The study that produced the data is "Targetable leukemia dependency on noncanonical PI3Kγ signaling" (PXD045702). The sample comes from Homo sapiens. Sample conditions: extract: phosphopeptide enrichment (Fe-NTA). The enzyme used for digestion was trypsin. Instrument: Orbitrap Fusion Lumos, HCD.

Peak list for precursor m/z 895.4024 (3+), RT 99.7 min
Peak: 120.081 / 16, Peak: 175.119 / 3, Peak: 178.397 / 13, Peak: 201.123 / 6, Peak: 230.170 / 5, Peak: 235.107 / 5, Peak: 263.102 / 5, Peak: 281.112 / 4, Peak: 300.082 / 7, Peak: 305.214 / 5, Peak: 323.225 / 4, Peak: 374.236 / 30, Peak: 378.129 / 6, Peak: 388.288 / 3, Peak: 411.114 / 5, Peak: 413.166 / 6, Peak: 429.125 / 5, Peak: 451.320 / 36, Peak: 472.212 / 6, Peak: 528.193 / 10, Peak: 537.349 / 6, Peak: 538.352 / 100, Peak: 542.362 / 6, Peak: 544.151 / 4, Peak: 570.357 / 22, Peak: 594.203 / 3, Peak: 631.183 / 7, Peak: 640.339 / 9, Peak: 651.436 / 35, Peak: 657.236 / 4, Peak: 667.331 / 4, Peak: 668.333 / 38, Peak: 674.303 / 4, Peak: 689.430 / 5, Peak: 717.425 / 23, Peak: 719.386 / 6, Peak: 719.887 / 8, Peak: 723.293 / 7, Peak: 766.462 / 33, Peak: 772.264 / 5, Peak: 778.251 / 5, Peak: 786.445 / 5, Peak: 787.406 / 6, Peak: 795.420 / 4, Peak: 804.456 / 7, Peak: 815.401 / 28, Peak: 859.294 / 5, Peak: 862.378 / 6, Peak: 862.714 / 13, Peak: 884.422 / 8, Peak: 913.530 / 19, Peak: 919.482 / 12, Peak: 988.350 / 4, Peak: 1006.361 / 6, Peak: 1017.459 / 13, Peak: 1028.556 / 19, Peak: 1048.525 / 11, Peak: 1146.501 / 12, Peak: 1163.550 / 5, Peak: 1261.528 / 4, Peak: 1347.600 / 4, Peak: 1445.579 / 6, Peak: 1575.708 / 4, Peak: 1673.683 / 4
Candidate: [TMTpro]-S[Phospho]PVFSDEDS[Phospho]DLDFDISK[TMTpro], very high
Modifications: a TMTpro tag on the N-terminus, phosphorylation on S1, phosphorylation on S9 and a TMTpro tag on K17
Mass error: +0.5 ppm
Matched intensity: 69%
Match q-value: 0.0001
Source protein: U3 small nucleolar ribonucleoprotein protein MPP10 (MPHOSPH10, O00566)
Position in protein: 163-179
Residues whose order the peaks leave open: P2-V3, S5-D6, S9-L11
Peak identities: imm(F) 120.081; int IS 201.123; int FS 235.107; int DF 263.102; tag ion 305.214; int DFD 378.129; y(1) 451.320; b(1) 472.212; y(2) 538.352; b(3)-H3PO4 570.357; a(3) 640.339; y(3) 651.436; b(3) 668.333; b(4)-H3PO4 717.425; y(4) 766.462; a(4) 787.406; b(5)-H3PO4 804.456; b(4) 815.401; b(5)-H2O 884.422; y(5) 913.530; b(6)-H3PO4 919.482; b(6) 1017.459; y(6) 1028.556; b(7)-H3PO4 1048.525; b(7) 1146.501; b(8)-H3PO4 1163.550; b(8) 1261.528; b(10)-H3PO4 1445.579; b(12)-H3PO4 1673.683